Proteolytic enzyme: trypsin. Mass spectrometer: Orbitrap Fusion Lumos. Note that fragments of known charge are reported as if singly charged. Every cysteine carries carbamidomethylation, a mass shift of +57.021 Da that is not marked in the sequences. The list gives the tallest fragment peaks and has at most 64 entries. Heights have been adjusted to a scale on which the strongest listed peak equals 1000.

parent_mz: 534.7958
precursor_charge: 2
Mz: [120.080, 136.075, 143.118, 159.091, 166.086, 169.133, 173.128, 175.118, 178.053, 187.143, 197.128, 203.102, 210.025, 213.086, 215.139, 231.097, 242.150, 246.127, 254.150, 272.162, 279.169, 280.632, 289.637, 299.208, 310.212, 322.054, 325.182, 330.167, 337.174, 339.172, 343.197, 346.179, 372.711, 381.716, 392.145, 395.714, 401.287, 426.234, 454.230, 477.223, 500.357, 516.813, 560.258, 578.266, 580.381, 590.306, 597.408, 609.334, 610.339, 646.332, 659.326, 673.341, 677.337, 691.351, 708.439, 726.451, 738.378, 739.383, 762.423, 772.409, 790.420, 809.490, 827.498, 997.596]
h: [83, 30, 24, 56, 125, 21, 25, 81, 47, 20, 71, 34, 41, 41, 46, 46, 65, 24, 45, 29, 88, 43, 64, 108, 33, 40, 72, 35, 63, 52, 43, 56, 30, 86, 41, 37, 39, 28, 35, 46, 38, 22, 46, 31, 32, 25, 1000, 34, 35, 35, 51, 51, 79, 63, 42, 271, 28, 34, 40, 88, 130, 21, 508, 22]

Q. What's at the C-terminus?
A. F = phenylalanine.

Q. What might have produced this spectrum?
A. LPGGHQTVLF
Estimated confidence: very strong

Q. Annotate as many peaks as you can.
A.
immonium F: 120.08
y1: 166.09
y2: 279.17
b4: 325.18
b7-H2O 2+: 337.17
b7 2+: 346.18
b8 2+: 395.71
b6: 590.31
b7-H2O: 673.34
b7: 691.35
a8: 762.42
b8-H2O: 772.41
b8: 790.42

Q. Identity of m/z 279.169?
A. That's y2 at m/z 279.169, in other words the last 2 residues (LF), charge 1+.

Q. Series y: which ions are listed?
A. y1 and y2.

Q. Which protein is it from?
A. ATP-dependent RNA helicase DDX54 (Ddx54, Q8K4L0), residues 267 to 276.

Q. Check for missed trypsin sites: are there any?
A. No missed cleavages.